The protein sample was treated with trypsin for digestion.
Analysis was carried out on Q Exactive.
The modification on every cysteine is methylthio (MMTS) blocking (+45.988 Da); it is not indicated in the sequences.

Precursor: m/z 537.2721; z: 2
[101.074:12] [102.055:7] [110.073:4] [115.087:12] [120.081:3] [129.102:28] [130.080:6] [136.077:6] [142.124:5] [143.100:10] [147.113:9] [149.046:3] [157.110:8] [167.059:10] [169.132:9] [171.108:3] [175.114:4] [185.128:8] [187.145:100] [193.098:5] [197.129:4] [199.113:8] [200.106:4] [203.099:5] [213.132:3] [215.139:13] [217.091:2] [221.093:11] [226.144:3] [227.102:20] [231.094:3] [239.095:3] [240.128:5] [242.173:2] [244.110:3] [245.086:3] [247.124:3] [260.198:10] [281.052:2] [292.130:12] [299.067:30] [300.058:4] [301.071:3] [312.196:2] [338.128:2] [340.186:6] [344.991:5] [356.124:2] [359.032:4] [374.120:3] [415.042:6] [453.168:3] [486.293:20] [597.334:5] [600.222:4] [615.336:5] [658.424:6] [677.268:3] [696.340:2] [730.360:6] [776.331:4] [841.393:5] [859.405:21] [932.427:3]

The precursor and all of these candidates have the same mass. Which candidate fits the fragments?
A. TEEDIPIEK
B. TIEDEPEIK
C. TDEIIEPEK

B, which is TIEDEPEIK. In terms of matched b and y ions, the counts are 3 for A, 7 for B and 2 for C.

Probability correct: 99%
Peak annotations:
147.113,y1
260.198,y2
486.293,y4
615.336,y5
730.360,y6
859.405,y7
215.139,b2
129.102,y1-H2O
841.393,y7-H2O
197.129,b2-H2O
187.145,a2
340.186,internal-PEI
374.120,internal-EDE
102.055,immonium E